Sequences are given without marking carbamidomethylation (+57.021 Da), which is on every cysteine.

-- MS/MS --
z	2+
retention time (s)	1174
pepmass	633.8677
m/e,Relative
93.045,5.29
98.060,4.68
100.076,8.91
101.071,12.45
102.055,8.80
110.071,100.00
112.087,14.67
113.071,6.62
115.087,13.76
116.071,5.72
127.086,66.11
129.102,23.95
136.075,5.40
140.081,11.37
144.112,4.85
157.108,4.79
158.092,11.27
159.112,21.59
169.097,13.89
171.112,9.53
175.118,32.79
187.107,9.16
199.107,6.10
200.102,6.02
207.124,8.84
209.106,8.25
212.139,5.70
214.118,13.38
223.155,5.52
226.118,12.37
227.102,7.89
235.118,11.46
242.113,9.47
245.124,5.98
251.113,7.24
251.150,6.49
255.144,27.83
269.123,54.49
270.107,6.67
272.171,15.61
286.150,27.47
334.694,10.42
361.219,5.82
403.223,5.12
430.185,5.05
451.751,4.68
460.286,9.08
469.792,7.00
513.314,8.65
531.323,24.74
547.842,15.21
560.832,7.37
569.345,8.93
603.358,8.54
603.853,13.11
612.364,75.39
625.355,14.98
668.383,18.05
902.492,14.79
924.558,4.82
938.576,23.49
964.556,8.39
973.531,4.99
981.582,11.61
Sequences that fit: {"ERPTK(+43.01)VQLPR": 0.85, "something else": 0.15}
Mods: carbamylation on K5
Formula: C54H95N19O16
Theoretical neutral mass: 1265.7204 Da
Bond coverage: 5 of 9
Neutral mass: 1265.721 Da
Stretches of unproven order: P3-V6, Q7-L8
Matched peaks: {"b2-NH3": 269.123, "y1": 175.118, "y2-NH3": 255.144, "b2": 286.150, "y2": 272.171, "precursor-NH3++": 625.355, "imm. R-NH3": 112.087, "imm. Q": 101.071, "y8": 981.582, "y1-NH3": 158.092, "y9++": 569.345, "a1": 102.055, "y4": 513.314, "y8-NH3": 964.556, "y9-NH3++": 560.832, "y1-H2O": 157.108}

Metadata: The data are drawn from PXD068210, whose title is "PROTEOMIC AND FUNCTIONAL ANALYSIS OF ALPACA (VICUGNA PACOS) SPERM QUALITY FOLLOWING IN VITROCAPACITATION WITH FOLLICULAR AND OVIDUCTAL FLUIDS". Source species: Vicugna pacos. The study asks how follicular fluid and oviductal fluid from the peri-ovulatory female tract shape alpaca sperm capacitation. Pooled sperm were incubated in Fert-TALP alone or with 20% follicular or oviductal fluid, and sperm function and proteomes were compared. The fluids themselves were also profiled. The runs here are duplicate injections of pooled follicular fluid. Fluids centrifuged and filtered; 20 µg protein run into 10% SDS-PAGE, Coomassie stained, lane excised, reduced, alkylated, trypsin in-gel digested, Zip-Tip C18 desalted; nanoLC (EASY-nLC 1000) on Q Exactive, data-dependent MS/MS. Conditions of this sample: material: follicular fluid; time: preovulatory (7-9 mm follicles). Proteins were subjected to digestion with trypsin. Spectra were acquired by HCD fragmentation; the instrument was Q Exactive.